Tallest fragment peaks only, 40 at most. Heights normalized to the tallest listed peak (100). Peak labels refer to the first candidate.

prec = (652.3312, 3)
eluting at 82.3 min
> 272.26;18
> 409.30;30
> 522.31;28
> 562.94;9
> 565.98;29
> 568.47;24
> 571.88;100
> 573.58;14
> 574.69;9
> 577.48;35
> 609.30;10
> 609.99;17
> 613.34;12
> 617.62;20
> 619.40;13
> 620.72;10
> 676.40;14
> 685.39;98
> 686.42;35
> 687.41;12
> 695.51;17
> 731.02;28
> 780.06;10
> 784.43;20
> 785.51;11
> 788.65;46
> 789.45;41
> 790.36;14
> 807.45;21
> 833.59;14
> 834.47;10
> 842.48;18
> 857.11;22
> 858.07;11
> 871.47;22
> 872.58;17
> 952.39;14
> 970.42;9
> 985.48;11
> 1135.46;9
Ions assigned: y_2 at 272.26 | y_3 at 409.30 | y_4 at 522.31 | y_5 at 685.39 | y_6 at 784.43 | y_7 at 871.47 | y_8 at 985.48 | y_12 2+ at 695.51 | y_13 2+ at 731.02 | y_14 2+ at 788.65 | y_15 2+ at 857.11 | y_15 3+ at 571.88 | b_8 at 807.45 | b_9 at 970.42 | b_15 2+ at 842.48 | b_7-H2O at 676.40 | b_11-H2O 2+ at 577.48 | b_15-H2O 2+ at 833.59 | a_6 or y_16 3+ at 609.30 | y_5 13C at 686.42 | y_6 13C at 785.51
First choice: ELHDAAGIYNSVYLHPR
Match probability: 99%
Modifications: none
Elemental formula: C88H131N25O26
Calculated monoisotopic mass: 1953.9697 Da
Mass error: +1.1 ppm
Matched intensity: 67%
Bond coverage: 12 of 16
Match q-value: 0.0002
Precursor neutral mass: 1953.972 Da
Order not fixed by the main ion series: E1-L2, A6-I8, P16-R17

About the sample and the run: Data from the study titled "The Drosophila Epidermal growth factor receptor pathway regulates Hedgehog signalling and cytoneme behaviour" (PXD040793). This sample is of Drosophila melanogaster origin. The proteins had been digested by trypsin. Instrument = LTQ Orbitrap Velos; fragmentation = CID. The fragment scans are low resolution (about ±0.5 m/z).